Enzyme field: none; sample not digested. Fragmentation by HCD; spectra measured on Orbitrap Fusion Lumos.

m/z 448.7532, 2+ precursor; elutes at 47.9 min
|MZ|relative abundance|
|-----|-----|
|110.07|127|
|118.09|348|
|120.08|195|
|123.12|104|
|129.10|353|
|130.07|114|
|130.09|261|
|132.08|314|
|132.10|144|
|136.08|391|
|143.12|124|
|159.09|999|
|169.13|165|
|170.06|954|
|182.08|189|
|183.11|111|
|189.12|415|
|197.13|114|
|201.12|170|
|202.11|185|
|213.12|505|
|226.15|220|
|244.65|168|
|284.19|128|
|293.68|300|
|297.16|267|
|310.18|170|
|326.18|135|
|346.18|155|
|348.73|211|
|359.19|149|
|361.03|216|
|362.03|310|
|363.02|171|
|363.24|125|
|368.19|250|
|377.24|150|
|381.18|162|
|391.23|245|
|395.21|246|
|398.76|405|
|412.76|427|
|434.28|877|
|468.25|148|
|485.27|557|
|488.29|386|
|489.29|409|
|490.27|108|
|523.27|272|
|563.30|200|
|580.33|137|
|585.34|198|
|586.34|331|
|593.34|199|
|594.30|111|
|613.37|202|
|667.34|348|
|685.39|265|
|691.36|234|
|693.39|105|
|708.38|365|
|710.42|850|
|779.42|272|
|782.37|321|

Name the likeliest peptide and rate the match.
WPKPAQAV (very strong, 99%)

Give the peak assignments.
159.09,W immonium
710.42,y7
485.27,y5
189.12,y2
708.38,b6
118.09,y1
779.42,b7
297.16,int PAQ
368.19,int PAQA
395.21,b3-NH3
691.36,b6-NH3
613.37,y6
563.30,b5-NH3
593.34,int PKPAQA
346.18,b6-NH3^2
468.25,y5-NH3
580.33,b5
693.39,y7-NH3

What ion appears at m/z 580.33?
For m/z 580.33, the assignment is b5: the first 5 residues (WPKPA), charge 1+.